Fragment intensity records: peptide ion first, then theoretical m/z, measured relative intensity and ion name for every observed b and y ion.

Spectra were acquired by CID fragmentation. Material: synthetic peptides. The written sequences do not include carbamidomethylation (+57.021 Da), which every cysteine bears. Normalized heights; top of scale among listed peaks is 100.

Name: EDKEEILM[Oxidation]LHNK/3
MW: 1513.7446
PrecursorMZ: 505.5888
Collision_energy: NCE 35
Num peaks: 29
147.11 8 y1
187.09 7 b3++
199.61 7 y3++
245.08 16 b2
256.15 10 y4++
261.16 78 y2
329.67 23 y5++
372.67 3 b6++
373.17 6 b3
386.21 64 y6++
398.21 47 y3
429.22 2 b7++
442.75 92 y7++
502.21 2 b4
502.73 2 b8++
511.30 44 y4
559.28 1 b9++
571.80 30 y9++
627.81 47 b10++
631.26 14 b5
658.33 100 y5
684.83 52 b11++
693.36 27 y11++
744.34 13 b6
771.42 25 y6
857.43 8 b7
884.50 2 y7
1004.46 1 b8
1117.54 1 b9

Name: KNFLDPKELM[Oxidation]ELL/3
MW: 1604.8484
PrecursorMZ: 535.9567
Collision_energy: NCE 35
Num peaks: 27
243.15 1 b2
245.19 3 y2
252.15 1 b4++
358.19 1 b6++
374.23 2 y3
390.21 1 b3
422.24 2 b7++
486.76 4 b8++
494.77 4 y8++
503.30 4 b4
521.26 2 y4
543.30 1 b9++
552.29 1 y9++
616.82 6 b10++
618.32 8 b5
634.35 1 y5
681.34 53 b11++
715.38 1 b6
737.88 100 b12++
763.39 1 y6
843.47 1 b7
891.49 1 y7
972.51 2 b8
988.54 1 y8
1085.60 1 b9
1103.57 1 y9
1232.63 1 b10

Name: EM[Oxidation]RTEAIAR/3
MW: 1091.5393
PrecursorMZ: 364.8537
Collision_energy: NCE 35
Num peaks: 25
123.58 1 y2++
175.12 4 y1
180.12 8 y3++
215.64 12 y4++
217.10 1 b3++
246.16 34 y2
267.62 1 b4++
277.09 1 b2
280.16 1 y5++
330.69 3 y6++
332.14 7 b5++
359.24 100 y3
367.66 1 b6++
408.74 5 y7++
424.20 2 b7++
430.28 47 y4
433.19 5 b3
459.72 2 b8++
482.26 11 y8++
534.23 1 b4
559.32 4 y5
660.37 1 y6
663.28 1 b5
734.31 1 b6
816.47 1 y7

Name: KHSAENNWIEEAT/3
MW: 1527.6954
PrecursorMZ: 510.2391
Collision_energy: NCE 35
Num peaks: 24
191.10 1 y2
266.16 1 b2
277.14 1 b5++
320.15 1 y3
334.16 1 b6++
353.19 1 b3
391.18 8 b7++
424.23 1 b4
449.19 1 y4
484.22 22 b8++
540.76 11 b9++
553.27 2 b5
562.27 1 y5
605.29 4 b10++
667.32 1 b6
669.81 23 b11++
700.81 1 y12++
705.33 100 b12++
748.35 1 y6
781.36 2 b7
862.39 1 y7
967.44 1 b8
1080.52 1 b9
1209.56 1 b10

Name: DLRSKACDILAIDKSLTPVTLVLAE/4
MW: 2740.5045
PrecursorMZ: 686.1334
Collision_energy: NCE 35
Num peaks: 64
219.10 4 y2
224.47 1 b6+++
229.12 1 b2
316.15 1 b8+++
332.18 3 y3
336.20 1 b6++
385.22 1 b3
391.54 1 b10+++
415.22 1 b11+++
416.21 1 b7++
431.25 1 y4
473.72 1 b8++
491.26 1 b13+++
530.27 2 b9++
544.33 1 y5
562.97 1 b15+++
586.81 1 b10++
600.35 2 b5
600.66 2 b16+++
622.33 5 b11++
634.34 6 b17+++
635.88 1 y12++
645.38 3 y6
666.69 1 b18+++
671.38 1 b6
678.87 1 b12++
693.40 1 y13++
699.72 2 b19+++
733.40 11 b20+++
736.38 2 b13++
744.45 1 y7
771.09 27 b21+++
785.46 1 y15++
786.44 1 y22+++
800.43 1 b14++
831.41 1 b7
838.47 1 y23+++
842.00 100 y16++
843.95 3 b15++
865.49 1 b24+++
898.54 2 y17++
900.49 2 b16++
942.55 1 y9
946.44 1 b8
951.01 4 b17++
956.06 5 y18++
999.54 1 b18++
1036.07 1 y19++
1049.07 1 b19++
1055.63 1 y10
1059.53 1 b9
1071.59 1 y20++
1099.60 1 b20++
1135.64 1 y21++
1142.67 1 y11
1156.14 2 b21++
1172.61 1 b10
1205.67 1 b22++
1243.65 1 b11
1270.76 1 y12
1297.73 1 b24++
1356.73 1 b12
1471.76 1 b13
1569.91 1 y15

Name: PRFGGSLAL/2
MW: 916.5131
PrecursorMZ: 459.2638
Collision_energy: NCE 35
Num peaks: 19
132.10 4 y1
203.14 42 y2
254.16 12 b2
258.14 1 b5++
301.66 2 b6++
316.22 3 y3
358.20 36 b7++
393.72 98 b8++
401.23 3 b3
403.26 14 y4
410.74 1 y8++
460.28 1 y5
515.27 9 b5
517.30 1 y6
602.30 12 b6
664.37 6 y7
715.39 100 b7
786.43 55 b8
820.47 1 y8

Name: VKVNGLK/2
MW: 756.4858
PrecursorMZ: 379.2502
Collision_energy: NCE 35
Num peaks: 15
147.11 3 y1
216.13 1 y4++
228.17 11 b2
260.20 1 y2
265.67 1 y5++
306.20 1 b6++
317.22 2 y3
327.24 3 b3
329.72 30 y6++
431.26 8 y4
441.28 3 b4
498.30 1 b5
530.33 100 y5
611.39 6 b6
658.42 10 y6

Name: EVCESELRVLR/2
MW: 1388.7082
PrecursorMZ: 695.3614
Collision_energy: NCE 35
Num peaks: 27
229.12 1 b2
288.20 6 y2
328.73 18 y5++
387.27 13 y3
389.15 3 b3
393.25 2 y6++
436.77 45 y7++
501.29 10 y8++
502.23 2 b8++
518.19 3 b4
543.37 4 y4
551.76 3 b9++
581.31 13 y9++
605.22 2 b5
608.31 2 b10++
630.84 100 y10++
656.46 29 y5
734.27 2 b6
785.50 2 y6
847.35 1 b7
872.53 6 y7
1001.57 2 y8
1003.45 9 b8
1102.52 10 b9
1161.60 2 y9
1215.60 41 b10
1260.67 1 y10

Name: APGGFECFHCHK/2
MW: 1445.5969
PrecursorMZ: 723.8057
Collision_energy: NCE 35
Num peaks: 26
226.12 1 b3
283.14 1 b4
284.17 5 y2
430.21 7 b5
444.20 15 y3
502.21 1 b9++
509.21 4 y7++
559.25 9 b6
581.26 16 y4
582.22 8 b10++
582.74 8 y8++
611.25 21 y9++
639.76 100 y10++
650.75 27 b11++
688.29 81 y11++
728.33 2 y5
866.35 7 b8
888.36 22 y6
1003.41 24 b9
1017.40 16 y7
1163.44 15 b10
1164.47 8 y8
1221.49 4 y9
1278.51 16 y10
1300.50 8 b11
1375.57 1 y11

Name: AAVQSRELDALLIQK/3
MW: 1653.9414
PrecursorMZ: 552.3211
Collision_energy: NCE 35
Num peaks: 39
194.63 1 y3++
242.15 10 b3
251.17 1 y4++
275.17 3 y2
307.17 3 b6++
307.72 3 y5++
343.23 4 y6++
370.21 5 b4
371.70 12 b7++
388.26 24 y3
400.75 4 y7++
428.24 32 b8++
457.24 6 b5
457.29 6 y8++
485.75 26 b9++
501.34 39 y4
521.27 45 b10++
521.81 45 y9++
577.81 22 b11++
599.86 12 y10++
613.34 3 b6
614.42 26 y5
634.35 43 b12++
643.38 47 y11++
685.46 20 y6
690.90 20 b13++
707.41 100 y12++
742.38 18 b7
754.93 16 b14++
756.94 80 y13++
792.46 7 y14++
800.49 43 y7
855.47 5 b8
913.57 5 y8
970.50 4 b9
1041.53 5 b10
1042.61 6 y9
1154.62 2 b11
1267.70 1 b12